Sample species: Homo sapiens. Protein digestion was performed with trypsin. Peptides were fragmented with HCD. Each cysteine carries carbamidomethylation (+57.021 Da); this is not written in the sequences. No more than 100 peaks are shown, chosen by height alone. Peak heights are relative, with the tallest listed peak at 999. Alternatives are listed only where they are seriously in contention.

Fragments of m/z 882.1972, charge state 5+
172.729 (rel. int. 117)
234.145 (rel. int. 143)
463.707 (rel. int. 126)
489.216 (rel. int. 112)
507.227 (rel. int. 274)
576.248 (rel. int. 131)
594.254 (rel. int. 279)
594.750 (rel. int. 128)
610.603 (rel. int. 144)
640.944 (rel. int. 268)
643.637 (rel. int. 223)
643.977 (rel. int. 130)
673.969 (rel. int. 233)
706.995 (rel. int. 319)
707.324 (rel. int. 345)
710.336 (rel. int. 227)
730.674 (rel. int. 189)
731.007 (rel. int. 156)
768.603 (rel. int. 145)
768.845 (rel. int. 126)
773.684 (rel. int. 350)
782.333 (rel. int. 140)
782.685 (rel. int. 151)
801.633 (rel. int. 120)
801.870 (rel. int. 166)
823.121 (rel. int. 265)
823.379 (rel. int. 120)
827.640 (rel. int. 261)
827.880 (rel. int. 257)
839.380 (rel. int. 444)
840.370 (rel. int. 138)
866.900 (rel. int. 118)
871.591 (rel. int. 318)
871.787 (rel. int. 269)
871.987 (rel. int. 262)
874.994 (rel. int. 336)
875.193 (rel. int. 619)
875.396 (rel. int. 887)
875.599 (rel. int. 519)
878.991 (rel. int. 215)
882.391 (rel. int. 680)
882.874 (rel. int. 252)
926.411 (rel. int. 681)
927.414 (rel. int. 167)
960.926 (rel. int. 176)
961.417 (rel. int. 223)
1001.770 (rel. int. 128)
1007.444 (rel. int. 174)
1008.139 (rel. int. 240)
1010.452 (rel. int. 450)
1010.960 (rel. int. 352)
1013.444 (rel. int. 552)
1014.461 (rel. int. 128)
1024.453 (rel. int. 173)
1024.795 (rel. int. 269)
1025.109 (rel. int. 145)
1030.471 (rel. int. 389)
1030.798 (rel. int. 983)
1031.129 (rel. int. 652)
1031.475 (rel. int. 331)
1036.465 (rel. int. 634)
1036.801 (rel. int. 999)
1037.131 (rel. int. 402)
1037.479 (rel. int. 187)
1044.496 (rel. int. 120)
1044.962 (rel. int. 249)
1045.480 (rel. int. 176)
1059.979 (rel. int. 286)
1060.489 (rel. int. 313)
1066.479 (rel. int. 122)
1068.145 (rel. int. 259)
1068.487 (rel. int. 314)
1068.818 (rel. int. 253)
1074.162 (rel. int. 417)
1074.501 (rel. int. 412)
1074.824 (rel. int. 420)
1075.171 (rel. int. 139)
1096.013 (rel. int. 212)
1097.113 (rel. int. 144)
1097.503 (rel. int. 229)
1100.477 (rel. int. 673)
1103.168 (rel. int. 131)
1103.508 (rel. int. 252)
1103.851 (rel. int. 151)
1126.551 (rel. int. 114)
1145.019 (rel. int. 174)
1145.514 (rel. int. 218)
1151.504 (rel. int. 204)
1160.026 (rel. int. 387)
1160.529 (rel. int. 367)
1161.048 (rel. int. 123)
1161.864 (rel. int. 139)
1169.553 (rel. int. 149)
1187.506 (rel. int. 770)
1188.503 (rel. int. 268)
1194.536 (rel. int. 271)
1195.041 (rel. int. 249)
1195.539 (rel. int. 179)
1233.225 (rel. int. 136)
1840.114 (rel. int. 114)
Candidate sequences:
#1 QTDEIKDTRNESTQNCVVAEPEKMESSISSSSEEM[Oxidation]SLSK, probability 90%
Mods: oxidation on M35 | Calculated mass: 4405.9683 Da | Mass error: -4.2 ppm | Intensity explained: 50% | Cleavages seen: 14 of 38 | Observed mass: 4405.950 Da
Peak assignments:
1036.801 b27+++ 13C
1187.506 y11
926.411 y8
1100.477 y10
1036.465 b27+++
1013.444 y9
1010.452 b17++
839.380 y7
1074.162 b28+++
1074.501 b28+++ 13C
1037.131 b27+++ 13C2
1160.026 b20++
1160.529 b20++ 13C
1010.960 b17++ 13C
773.684 b20+++
707.324 b18+++ 13C
706.995 b18+++
1060.489 b18++ 13C
1059.979 b18++
594.254 y11++
507.227 y9++
1194.536 y22++
640.944 b16+++
1188.503 y11 13C
1103.508 b29+++ 13C
1044.962 y19++
1195.041 y22++ 13C
673.969 b17+++
710.336 y6
1145.514 y21++ 13C
1151.504 b20-NH3++
730.674 b19+++
1195.539 y22++ 13C2
960.926 b16++
1007.444 b26+++
1145.019 y21++
927.414 y8 13C
731.007 b19+++ 13C
1103.851 b29+++ 13C2
234.145 y2
1233.225 b33+++
1103.168 b29+++
463.707 y8++